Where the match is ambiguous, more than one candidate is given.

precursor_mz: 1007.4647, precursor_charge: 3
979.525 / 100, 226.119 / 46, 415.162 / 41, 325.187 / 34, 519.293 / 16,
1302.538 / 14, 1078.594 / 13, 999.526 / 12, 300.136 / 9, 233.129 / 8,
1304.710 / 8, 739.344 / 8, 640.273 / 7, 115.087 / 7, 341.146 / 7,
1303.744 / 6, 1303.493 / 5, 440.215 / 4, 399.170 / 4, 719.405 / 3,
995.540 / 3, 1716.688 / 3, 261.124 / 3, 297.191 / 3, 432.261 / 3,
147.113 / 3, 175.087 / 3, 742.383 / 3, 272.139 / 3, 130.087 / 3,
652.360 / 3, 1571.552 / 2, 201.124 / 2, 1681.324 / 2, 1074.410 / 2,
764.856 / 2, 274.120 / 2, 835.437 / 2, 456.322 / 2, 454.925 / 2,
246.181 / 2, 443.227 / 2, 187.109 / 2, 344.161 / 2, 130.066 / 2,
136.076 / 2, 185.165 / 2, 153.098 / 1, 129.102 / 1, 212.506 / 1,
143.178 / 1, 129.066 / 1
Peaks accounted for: 147.113 -> y1, 246.181 -> y2, 432.261 -> y3, 519.293 -> y4, 719.405 -> y6, 979.525 -> y8, 1078.594 -> y9, 652.360 -> y11²⁺, 129.102 -> y1-H2O, 130.087 -> y1-NH3, 325.187 -> PQV internal, 341.146 -> DPQ internal, 399.170 -> PWD internal, 440.215 -> DPQV internal, 136.076 -> imm. Y
Candidate peptides:
1) AC(cam)SEDVDLPC(cam)TAPWDPQVPYTVSWVK, 0.90
Mods: carbamidomethylation on C2 and carbamidomethylation on C10
Molecular formula: C135H198N32O43S2
Theoretical neutral mass: 3019.3732 Da
Precursor error: -0.3 ppm
Bond coverage: 8 of 25
Source protein: CD83 antigen (CD83, Q01151)
Order not fixed by the main ion series: A1-D15, P16-Q17, P19-Y20, T21-V22

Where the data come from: Material from Homo sapiens was analysed. The fragments were produced by HCD.